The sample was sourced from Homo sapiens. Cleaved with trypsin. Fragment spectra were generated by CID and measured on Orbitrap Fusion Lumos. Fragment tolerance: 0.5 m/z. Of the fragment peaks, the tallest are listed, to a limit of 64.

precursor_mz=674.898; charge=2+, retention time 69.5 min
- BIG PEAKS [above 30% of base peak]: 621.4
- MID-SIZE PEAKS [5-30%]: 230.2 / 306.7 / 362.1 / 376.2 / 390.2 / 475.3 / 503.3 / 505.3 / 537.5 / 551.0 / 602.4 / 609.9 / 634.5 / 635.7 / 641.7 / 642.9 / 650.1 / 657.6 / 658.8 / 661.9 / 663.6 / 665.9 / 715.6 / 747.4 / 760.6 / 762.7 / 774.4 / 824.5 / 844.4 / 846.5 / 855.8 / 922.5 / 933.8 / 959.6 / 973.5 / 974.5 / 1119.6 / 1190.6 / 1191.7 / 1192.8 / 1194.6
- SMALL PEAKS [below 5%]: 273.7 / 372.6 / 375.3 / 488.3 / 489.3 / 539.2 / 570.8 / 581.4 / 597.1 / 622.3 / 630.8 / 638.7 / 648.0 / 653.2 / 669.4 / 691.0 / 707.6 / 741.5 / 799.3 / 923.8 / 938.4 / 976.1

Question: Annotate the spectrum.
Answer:
mz,ion
602.4,b3
665.9,parent-H2O++
634.5,y3
376.2,y1
747.4,y4
959.6,y6
844.4,b5
846.5,y5
505.3,y2
475.3,a2
503.3,b2
973.5,b6
390.2,b1
362.1,a1
488.3,y2-NH3

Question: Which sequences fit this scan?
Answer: (+229.16)-C(+57.02)LVLEEK(+229.16)
Certainty: secure, 99%

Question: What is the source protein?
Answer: N-acetyltransferase ESCO2 (ESCO2, Q56NI9), residues 263 to 269.

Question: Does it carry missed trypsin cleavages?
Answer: No site was missed.

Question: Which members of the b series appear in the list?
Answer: b1, b2, b3, b5 and b6.